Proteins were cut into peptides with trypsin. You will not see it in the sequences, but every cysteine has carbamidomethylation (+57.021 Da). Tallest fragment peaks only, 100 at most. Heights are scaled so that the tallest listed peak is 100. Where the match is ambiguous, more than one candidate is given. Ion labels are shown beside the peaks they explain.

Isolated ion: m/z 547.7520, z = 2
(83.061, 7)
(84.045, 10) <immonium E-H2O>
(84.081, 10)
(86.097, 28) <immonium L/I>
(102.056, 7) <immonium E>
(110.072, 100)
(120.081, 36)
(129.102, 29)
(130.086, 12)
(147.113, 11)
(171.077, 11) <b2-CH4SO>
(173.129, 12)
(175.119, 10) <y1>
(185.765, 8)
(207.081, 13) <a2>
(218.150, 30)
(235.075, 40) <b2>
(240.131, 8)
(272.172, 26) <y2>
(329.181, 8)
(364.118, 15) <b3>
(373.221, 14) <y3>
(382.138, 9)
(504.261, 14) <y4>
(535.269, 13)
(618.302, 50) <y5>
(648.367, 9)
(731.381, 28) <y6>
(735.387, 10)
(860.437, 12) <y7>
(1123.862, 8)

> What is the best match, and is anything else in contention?
M(ox)SELNMTPR (firm)

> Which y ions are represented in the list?
y1, y2, y3, y4, y5, y6 and y7.

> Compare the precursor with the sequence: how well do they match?
The m/z should be 547.7521 in theory, so the error is -0.2 ppm.